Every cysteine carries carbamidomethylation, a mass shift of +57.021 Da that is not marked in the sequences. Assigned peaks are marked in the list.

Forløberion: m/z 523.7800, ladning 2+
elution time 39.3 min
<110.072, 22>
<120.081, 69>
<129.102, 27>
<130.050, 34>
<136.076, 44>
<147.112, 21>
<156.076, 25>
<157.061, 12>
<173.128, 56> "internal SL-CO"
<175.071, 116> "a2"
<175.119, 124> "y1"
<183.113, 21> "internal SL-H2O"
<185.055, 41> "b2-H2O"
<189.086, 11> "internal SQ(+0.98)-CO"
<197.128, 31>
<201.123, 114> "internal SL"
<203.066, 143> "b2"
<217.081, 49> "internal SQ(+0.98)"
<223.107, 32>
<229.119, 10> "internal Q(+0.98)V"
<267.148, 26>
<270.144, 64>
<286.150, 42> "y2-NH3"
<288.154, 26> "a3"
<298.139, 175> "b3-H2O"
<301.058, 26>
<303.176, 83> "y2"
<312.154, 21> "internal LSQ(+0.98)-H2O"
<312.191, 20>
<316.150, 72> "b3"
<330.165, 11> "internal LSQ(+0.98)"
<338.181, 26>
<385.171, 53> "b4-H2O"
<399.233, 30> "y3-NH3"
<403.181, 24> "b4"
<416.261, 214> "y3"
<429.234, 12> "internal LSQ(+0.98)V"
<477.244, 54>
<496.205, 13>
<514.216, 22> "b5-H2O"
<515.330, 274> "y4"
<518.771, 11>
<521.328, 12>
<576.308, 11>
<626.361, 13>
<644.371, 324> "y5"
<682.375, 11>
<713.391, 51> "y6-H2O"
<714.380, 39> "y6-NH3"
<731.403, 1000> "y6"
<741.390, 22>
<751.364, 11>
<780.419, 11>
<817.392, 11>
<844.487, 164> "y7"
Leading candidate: DSLSQ(+0.98)VLQR
Assignment confidence: firm, 99%
Modified residues: deamidation on Q5
Calculated monoisotopic mass: 1045.5404 Da
Error: +4.8 ppm
Share of listed intensity explained: 83%
Cleavages seen: 7 of 8
Protein's organism: Homo sapiens
Observed mass: 1045.545 Da
Residues the ladder does not order: D1-S2

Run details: The sample material stems from Homo sapiens. The digest was prepared with trypsin. Fragment ions were generated by HCD.